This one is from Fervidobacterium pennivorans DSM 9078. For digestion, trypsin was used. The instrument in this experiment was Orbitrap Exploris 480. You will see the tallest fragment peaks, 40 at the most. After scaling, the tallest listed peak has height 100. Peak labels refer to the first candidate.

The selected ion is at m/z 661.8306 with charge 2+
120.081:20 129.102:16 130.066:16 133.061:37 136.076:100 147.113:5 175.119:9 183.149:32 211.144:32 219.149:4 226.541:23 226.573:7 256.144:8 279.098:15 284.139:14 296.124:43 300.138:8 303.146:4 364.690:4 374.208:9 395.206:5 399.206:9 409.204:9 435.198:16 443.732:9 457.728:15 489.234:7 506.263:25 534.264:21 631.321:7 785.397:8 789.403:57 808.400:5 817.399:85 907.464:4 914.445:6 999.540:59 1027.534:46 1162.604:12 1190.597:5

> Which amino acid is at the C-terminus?
It is asparagine (N).

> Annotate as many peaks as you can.
136.08 immonium Y, 817.40 b6, 999.54 a8, 789.40 a6, 1027.53 b8, 296.12 y2, 133.06 y1, 211.14 int. PL, 183.15 int. PL-CO, 506.26 y4, 534.26 b4, 435.20 b3, 279.10 y2-NH3, 457.73 b7²⁺, 284.14 int. PW, 1162.60 a9, 409.20 y3, 374.21 int. PLY, 256.14 int. PW-CO, 489.23 y4-NH3, 631.32 b5, 914.45 b7, 1190.60 b9, 303.15 b2-NH3

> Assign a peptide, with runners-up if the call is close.
YRDVPWPLYN (prob. 99%)

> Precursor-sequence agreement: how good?
We calculate m/z 661.8300, so the error is +0.9 ppm.

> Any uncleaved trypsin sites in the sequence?
Number missed: 1, directly after R2.

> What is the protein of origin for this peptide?
Uncharacterized protein (Ferpe_1340, H9UD24), residues 170 to 179.

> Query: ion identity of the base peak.
The peak at m/z 136.076 belongs to immonium Y, i.e. the immonium ion of tyrosine.